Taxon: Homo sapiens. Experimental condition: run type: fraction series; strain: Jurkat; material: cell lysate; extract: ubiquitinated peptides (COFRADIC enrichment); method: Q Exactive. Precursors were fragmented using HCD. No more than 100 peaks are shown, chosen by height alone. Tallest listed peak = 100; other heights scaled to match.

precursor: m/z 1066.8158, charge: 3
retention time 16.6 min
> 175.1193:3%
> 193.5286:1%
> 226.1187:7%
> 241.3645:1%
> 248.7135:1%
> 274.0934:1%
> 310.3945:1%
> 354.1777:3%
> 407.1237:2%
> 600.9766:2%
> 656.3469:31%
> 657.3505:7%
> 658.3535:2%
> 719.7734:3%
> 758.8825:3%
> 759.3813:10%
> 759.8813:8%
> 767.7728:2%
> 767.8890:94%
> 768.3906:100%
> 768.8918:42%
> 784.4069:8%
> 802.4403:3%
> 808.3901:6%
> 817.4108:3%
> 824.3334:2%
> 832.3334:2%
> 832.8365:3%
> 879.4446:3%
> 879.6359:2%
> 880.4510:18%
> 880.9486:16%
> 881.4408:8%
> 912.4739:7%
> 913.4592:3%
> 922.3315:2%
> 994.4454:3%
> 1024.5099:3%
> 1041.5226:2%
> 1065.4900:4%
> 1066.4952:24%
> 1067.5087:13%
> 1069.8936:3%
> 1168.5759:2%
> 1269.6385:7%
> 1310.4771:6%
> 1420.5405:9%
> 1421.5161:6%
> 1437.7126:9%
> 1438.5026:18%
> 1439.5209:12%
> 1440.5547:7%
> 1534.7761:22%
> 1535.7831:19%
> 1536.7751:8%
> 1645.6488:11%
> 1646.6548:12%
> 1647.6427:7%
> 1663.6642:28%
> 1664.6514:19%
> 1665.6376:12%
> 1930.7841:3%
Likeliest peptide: EEGAGDENGHGEQQPQPPATQQQQPQQQR with an M+1 precursor
Match confidence: very likely
Modifications: none | Monoisotopic mass: 3196.4154 Da | From protein: Heterogeneous nuclear ribonucleoprotein U (HNRNPU, Q00839) | Position in protein: 149-177 | Protein's organism: Homo sapiens
Explained peaks: 175.1193 (y1+); 656.3469 (y5+); 784.4069 (y6+); 912.4739 (y7+); 1168.5759 (y9+); 1269.6385 (y10+); 1437.7126 (y12+); 1534.7761 (y13+); 767.8890 (y13++); 880.4510 (y15++); 1310.4771 (b13+); 719.7734 (b14++); 1663.6642 (b16+); 832.3334 (b16++); 758.8825 (y13-H2O++); 759.3813 (y13-NH3++); 1420.5405 (b14-H2O+); 1421.5161 (b14-NH3+); 1645.6488 (b16-H2O+); 1646.6548 (b16-NH3+); 226.1187 (int(QP)); 354.1777 (int(QQP)); 657.3505 (y5+ isotope); 658.3535 (y5+ 2nd isotope); 759.8813 (y13-NH3++ isotope); 768.3906 (y13++ isotope); 768.8918 (y13++ 2nd isotope); 832.8365 (b16++ isotope); 880.9486 (y15++ isotope); 1535.7831 (y13+ isotope); 1536.7751 (y13+ 2nd isotope)